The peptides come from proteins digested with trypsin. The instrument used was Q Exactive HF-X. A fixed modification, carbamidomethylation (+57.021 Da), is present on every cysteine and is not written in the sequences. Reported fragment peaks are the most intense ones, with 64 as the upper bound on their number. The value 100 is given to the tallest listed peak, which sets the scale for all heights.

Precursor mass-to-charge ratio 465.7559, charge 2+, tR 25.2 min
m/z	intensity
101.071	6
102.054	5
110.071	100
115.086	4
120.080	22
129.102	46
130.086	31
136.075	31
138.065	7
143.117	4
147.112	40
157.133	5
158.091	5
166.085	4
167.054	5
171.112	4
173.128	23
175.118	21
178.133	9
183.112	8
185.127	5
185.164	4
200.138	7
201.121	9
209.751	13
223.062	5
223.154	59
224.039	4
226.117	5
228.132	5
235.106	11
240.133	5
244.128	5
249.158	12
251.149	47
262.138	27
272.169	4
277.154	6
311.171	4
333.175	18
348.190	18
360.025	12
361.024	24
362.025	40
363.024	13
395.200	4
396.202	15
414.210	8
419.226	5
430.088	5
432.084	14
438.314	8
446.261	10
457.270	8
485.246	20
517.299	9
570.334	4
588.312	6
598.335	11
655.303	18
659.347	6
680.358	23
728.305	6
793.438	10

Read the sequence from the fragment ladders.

The neutral mass is 929.497 Da for the 2+ precursor at m/z 465.7559.

y series (read from the C-terminus; start 19.018, water plus a proton):
y1 147.112: +128.094 = K
y2 262.138: +115.026 = D
y3 333.175: +71.037 = A
y4 446.261: +113.086 = L/I
y5 517.299: +71.038 = A
y6 680.358: +163.059 = Y
y7 793.438: +113.080 = L/I
Going from the last y ion to the whole peptide (MH+): 137.07 = H

Here is the b series, read from the N-terminus and starting from a proton (1.007):
b2 251.149: +250.142 = a gap consistent with H + L/I
b3 414.210: +163.061 = Y
b4 485.246: +71.036 = A
b5 598.335: +113.089 = L/I
Interval from the last b ion to the full peptide (MH+ less H2O): 314.16 = a gap consistent with K + W

The spectrum matches HLYALADK, whose calculated mass is 929.497 Da. Caveat: nothing in these steps tells L from I.

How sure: confident, 99%
Interpreted peaks:
- 110.071: H immonium
- 129.102: y1-H2O
- 130.086: y1-NH3
- 136.075: Y immonium
- 147.112: y1
- 157.133: int(AL-CO)
- 185.127: int(AL)
- 223.154: a2
- 235.106: int(YA)
- 244.128: y2-H2O
- 249.158: int(LY-CO)
- 251.149: b2
- 262.138: y2
- 277.154: int(LY)
- 333.175: y3
- 348.190: int(LYA)
- 396.202: b3-H2O
- 414.210: b3
- 419.226: int(YALA)
- 446.261: y4
- 485.246: b4
- 517.299: y5
- 570.334: a5
- 598.335: b5
- 680.358: y6
- 793.438: y7